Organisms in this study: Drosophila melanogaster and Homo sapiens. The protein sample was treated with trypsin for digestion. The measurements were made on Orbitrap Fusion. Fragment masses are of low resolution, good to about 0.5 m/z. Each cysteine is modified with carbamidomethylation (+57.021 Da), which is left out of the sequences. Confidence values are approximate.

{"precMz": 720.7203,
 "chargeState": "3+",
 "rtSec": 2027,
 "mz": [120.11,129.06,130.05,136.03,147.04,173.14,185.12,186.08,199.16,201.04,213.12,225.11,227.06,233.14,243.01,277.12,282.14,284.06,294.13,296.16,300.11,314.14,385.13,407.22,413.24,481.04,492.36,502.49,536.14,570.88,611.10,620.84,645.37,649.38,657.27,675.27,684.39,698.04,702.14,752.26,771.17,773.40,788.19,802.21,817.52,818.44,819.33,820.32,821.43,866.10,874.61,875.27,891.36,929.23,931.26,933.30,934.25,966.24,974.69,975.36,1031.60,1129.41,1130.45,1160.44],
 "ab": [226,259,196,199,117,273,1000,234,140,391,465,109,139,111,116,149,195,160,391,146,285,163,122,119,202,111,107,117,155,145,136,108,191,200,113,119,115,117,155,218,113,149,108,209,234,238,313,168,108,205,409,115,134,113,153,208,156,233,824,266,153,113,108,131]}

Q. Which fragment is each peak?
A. 120.11 (immonium F), 129.06 (y1-H2O), 136.03 (immonium Y), 147.04 (y1), 185.12 (a2), 213.12 (b2), 277.12 (y2-NH3), 282.14 (b3-H2O), 294.13 (y2), 300.11 (b3), 407.22 (y3), 413.24 (b4), 536.14 (y4), 649.38 (y10++), 819.33 (y6), 820.32 (y6 isotope), 874.61 (y14++), 931.26 (y15++), 933.30 (y7), 934.25 (y7 isotope), 974.69 (y16++)

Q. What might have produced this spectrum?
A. VLSILYSSHNLNPWELFK 0.99

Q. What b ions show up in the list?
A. b2, b3 and b4.

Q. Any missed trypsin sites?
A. None present.

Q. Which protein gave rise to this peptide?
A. LD34181p (SA1, Q9VM62, Drosophila melanogaster), residues 729 to 746.

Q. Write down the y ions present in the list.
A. y1, y2, y3, y4, y6, y7, y10, y14, y15 and y16.